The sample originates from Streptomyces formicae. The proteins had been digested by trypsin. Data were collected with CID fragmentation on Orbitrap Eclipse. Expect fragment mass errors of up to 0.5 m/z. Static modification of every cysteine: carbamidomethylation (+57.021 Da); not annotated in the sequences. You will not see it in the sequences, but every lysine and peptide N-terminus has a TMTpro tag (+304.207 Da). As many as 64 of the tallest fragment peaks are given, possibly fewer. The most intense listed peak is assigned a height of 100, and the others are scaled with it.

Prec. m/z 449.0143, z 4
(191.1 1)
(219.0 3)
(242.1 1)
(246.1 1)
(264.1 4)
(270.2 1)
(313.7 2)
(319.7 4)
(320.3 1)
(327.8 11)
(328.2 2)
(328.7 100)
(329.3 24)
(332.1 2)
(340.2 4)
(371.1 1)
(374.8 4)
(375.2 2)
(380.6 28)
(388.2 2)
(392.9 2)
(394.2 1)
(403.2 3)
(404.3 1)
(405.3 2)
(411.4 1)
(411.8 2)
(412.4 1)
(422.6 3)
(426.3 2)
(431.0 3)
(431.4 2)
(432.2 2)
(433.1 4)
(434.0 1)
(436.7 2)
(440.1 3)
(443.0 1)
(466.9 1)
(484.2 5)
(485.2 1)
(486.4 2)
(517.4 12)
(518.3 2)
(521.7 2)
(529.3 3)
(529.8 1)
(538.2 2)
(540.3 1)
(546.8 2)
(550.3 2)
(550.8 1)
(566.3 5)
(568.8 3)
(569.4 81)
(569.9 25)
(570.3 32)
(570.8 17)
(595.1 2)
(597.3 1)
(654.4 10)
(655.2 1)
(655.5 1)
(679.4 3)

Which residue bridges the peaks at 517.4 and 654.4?
For a gap of 137.0, the match is histidine (H), with residue mass 137.1.

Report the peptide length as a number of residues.
It has 13 residues.

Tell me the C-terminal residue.
It is arginine (R).

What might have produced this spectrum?
1. VLHPASLDERPVR [firm]

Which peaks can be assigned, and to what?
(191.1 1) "n/a"
(219.0 3) "n/a"
(242.1 1) "n/a"
(246.1 1) "n/a"
(264.1 4) "n/a"
(270.2 1) "n/a"
(313.7 2) "n/a"
(319.7 4) "n/a"
(320.3 1) "n/a"
(327.8 11) "b3++"
(328.2 2) "n/a"
(328.7 100) "y5++"
(329.3 24) "n/a"
(332.1 2) "n/a"
(340.2 4) "n/a"
(371.1 1) "n/a"
(374.8 4) "n/a"
(375.2 2) "n/a"
(380.6 28) "y10+++"
(388.2 2) "n/a"
(392.9 2) "n/a"
(394.2 1) "n/a"
(403.2 3) "n/a"
(404.3 1) "n/a"
(405.3 2) "n/a"
(411.4 1) "n/a"
(411.8 2) "n/a"
(412.4 1) "n/a"
(422.6 3) "n/a"
(426.3 2) "n/a"
(431.0 3) "n/a"
(431.4 2) "n/a"
(432.2 2) "n/a"
(433.1 4) "n/a"
(434.0 1) "n/a"
(436.7 2) "n/a"
(440.1 3) "n/a"
(443.0 1) "n/a"
(466.9 1) "n/a"
(484.2 5) "n/a"
(485.2 1) "n/a"
(486.4 2) "y8++"
(517.4 12) "b2"
(518.3 2) "b2 13C"
(521.7 2) "n/a"
(529.3 3) "n/a"
(529.8 1) "n/a"
(538.2 2) "n/a"
(540.3 1) "n/a"
(546.8 2) "n/a"
(550.3 2) "n/a"
(550.8 1) "n/a"
(566.3 5) "n/a"
(568.8 3) "n/a"
(569.4 81) "b8++"
(569.9 25) "n/a"
(570.3 32) "n/a"
(570.8 17) "n/a"
(595.1 2) "n/a"
(597.3 1) "n/a"
(654.4 10) "b3"
(655.2 1) "n/a"
(655.5 1) "n/a"
(679.4 3) "n/a"

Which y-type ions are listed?
y5, y8 and y10.

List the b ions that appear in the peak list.
b2, b3 and b8.